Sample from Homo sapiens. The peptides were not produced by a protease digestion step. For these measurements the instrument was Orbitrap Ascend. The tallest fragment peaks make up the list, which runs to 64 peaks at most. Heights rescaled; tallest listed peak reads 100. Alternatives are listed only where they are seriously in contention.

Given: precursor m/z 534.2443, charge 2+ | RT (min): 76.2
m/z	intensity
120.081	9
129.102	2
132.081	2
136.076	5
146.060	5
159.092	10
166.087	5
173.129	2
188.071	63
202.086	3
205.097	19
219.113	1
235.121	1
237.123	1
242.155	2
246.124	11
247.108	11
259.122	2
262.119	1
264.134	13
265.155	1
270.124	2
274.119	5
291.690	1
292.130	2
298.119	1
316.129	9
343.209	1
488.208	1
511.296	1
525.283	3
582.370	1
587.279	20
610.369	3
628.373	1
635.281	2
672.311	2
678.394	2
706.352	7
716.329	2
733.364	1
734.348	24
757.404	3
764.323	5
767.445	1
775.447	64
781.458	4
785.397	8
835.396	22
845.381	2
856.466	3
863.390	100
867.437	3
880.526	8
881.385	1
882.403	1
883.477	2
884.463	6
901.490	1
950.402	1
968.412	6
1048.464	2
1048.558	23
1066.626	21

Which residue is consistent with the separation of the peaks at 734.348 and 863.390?
The residue mass of glutamate (E) is 129.043, which matches the gap of 129.042.

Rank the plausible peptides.
VSREDFEW
Estimated probability: 0.99

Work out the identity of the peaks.
120.081 imm(F) | 159.092 imm(W) | 205.097 y1 | 316.129 y2-H2O | 343.209 b3 | 488.208 SRED internal | 587.279 b5 | 706.352 a6 | 734.348 b6 | 835.396 a7 | 845.381 b7-H2O | 863.390 b7 | 881.385 y6 | 950.402 y7-H2O | 968.412 y7